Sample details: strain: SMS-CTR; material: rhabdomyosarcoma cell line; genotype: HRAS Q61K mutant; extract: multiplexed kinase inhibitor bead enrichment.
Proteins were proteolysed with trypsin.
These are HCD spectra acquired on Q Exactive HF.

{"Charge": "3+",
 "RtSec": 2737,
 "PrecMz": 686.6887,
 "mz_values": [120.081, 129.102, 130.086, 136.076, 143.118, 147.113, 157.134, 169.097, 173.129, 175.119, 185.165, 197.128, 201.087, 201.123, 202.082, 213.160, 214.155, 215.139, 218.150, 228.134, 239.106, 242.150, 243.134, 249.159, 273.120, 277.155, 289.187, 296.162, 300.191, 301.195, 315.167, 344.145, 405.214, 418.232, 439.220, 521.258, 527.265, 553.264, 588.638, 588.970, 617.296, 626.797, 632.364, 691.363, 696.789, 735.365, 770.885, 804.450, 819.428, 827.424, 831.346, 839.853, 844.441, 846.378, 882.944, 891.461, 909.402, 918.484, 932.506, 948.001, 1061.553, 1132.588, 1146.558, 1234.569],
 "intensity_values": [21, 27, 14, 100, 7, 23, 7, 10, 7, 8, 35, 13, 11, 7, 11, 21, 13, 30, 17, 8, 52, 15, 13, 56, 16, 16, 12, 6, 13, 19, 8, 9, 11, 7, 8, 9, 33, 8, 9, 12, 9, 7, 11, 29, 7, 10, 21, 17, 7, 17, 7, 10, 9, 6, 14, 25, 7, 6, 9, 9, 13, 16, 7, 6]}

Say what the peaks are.
129.102 [y1-H2O], 130.086 [y1-NH3], 136.076 [imm. Y], 147.113 [y1], 201.123 [y2-NH3], 218.150 [y2], 249.159 [a2], 277.155 [b2], 289.187 [y3], 405.214 [b3], 418.232 [y4], 632.364 [y6], 735.365 [y13 2+], 770.885 [y14 2+], 827.424 [y15 2+], 844.441 [y8], 882.944 [y16-NH3 2+], 891.461 [y16 2+], 948.001 [y17 2+]

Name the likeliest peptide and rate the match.
YLQIAQRPDEPDTLEAAK, 0.99